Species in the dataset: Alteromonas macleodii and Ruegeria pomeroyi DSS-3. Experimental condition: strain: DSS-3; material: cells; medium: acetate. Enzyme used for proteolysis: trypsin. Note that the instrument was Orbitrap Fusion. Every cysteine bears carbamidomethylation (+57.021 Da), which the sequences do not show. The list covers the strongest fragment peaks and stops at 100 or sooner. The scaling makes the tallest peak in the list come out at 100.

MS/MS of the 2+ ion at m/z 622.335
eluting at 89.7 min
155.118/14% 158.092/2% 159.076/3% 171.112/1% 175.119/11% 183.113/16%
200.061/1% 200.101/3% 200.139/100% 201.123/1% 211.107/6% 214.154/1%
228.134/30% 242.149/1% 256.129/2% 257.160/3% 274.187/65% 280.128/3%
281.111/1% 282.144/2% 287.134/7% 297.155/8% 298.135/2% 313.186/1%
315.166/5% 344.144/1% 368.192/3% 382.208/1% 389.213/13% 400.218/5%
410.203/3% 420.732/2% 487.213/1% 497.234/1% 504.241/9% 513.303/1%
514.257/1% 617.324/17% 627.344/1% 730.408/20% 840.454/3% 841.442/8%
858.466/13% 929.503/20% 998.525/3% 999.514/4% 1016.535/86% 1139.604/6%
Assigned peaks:
158.092  y1-NH3
159.076  int(SA)
175.119  y1
183.113  int(IS-H2O)
200.101  int(AQ)
200.139  a2
201.123  int(IS)
211.107  b2-NH3
214.154  int(QL-CO)
228.134  b2
242.149  int(QL)
257.160  y2-NH3
274.187  y2
287.134  int(SAQ)
297.155  b3-H2O
313.186  int(AQL)
315.166  b3
344.144  int(IDD)
368.192  b4-H2O
389.213  y3
400.218  int(ISAQ)
420.732  y7-H2O^2
487.213  y4-NH3
497.234  b5-NH3
504.241  y4
514.257  b5
617.324  y5
627.344  b6
730.408  y6
840.454  y7-H2O
841.442  y7-NH3
858.466  y7
929.503  y8
998.525  y9-H2O
999.514  y9-NH3
1016.535  y9
Ranked matches:
- NISAQLIDDVR, probability 99%
Formula: C52H90N16O19 | Theoretical neutral mass: 1242.6568 Da | Intensity explained: 93% | Bonds covered: 9 of 10 | Protein: Large ribosomal subunit protein uL18 (rplR, Q5LW42) | Protein's organism: Ruegeria pomeroyi | Order not fixed by the main ion series: N1-I2